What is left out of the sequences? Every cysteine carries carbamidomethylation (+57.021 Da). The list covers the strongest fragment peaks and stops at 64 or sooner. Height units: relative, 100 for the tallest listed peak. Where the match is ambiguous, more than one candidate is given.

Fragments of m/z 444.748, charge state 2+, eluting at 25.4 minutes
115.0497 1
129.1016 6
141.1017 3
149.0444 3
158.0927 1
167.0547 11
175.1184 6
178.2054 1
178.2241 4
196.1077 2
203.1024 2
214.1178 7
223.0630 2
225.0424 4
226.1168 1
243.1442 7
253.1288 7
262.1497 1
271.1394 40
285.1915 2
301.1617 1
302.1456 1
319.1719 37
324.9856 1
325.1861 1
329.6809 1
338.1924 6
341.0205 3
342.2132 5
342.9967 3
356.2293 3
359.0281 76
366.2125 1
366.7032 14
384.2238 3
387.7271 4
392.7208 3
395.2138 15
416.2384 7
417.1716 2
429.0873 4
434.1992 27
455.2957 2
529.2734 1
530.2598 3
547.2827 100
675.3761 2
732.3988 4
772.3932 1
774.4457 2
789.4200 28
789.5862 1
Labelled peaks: y1 +R 175.1184, y2 +S 262.1497, y3 +G 319.1719, y4 +D 434.1992, y5 +L 547.2827, y6 +K[+114.0429] 789.4200, y6++ 395.2138, b2 +VK[+114.0429] 342.2132, b3 +L 455.2957, y1-NH3 158.0927, y3-H2O 301.1617, y3-NH3 302.1456, y4-NH3 417.1716, y5-H2O 529.2734, y5-NH3 530.2598, y6-NH3 772.3932, b2-NH3 325.1861, int. K[+114.0429]L 356.2293
Call: VK[+114.0429]LDGSR, 0.99
Mods: a diglycine remnant of ubiquitin on K2 | Chemical formula: C36H65N13O13 | Bond coverage: 6 of 6 | From protein: Small ribosomal subunit protein eS7 (RPS7, P62081) | Protein positions: 146-152

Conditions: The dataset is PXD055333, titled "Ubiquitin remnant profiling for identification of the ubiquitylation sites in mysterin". Organism of origin: Homo sapiens. Sample details: strain: HEK293T; material: cells; genotype: mysterin wild type overexpression; extract: K-ε-GG ubiquitin remnant peptide enrichment. Digested with trypsin. Setup: Orbitrap Fusion Lumos, HCD.